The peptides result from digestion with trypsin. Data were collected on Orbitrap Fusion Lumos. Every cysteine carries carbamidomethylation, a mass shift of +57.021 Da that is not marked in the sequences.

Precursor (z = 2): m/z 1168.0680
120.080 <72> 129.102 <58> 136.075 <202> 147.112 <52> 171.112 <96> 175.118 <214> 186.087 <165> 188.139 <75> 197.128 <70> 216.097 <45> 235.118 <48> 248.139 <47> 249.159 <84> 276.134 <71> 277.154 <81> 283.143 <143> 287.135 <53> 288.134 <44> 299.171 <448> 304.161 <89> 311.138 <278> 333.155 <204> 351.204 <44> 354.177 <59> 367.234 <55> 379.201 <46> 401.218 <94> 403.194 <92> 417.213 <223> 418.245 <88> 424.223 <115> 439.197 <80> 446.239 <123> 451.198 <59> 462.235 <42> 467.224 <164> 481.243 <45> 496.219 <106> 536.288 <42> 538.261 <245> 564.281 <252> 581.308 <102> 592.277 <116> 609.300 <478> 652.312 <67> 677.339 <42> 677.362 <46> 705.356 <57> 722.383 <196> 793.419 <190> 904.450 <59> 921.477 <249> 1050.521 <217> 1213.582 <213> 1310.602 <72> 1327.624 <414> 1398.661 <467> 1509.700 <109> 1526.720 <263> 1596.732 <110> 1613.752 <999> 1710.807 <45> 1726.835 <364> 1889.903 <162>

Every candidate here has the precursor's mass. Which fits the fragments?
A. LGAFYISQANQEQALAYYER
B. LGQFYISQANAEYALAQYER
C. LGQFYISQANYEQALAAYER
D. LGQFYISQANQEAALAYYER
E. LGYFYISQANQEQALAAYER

Candidate C.

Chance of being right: 99%
Peaks accounted for:
120.080  immonium F
136.075  immonium Y
171.112  b2
175.118  y1
186.087  int GQ
216.097  int SQ
248.139  int QF-CO
249.159  int YI-CO
276.134  int QF
277.154  int YI
283.143  int FY-CO
287.135  y2-NH3
299.171  b3
304.161  y2
311.138  int FY
333.155  int GQF
418.245  a4
424.223  int FYI
439.197  int QFY
446.239  b4
467.224  y3
496.219  int GQFY
538.261  y4
581.308  a5
592.277  b5-NH3
609.300  b5
705.356  b6-NH3
722.383  b6
793.419  y7
904.450  y8-NH3
921.477  y8
1050.521  y9
1213.582  y10
1310.602  y11-NH3
1327.624  y11
1398.661  y12
1509.700  y13-NH3
1526.720  y13
1596.732  b14-NH3
1613.752  b14
1726.835  b15
1889.903  y16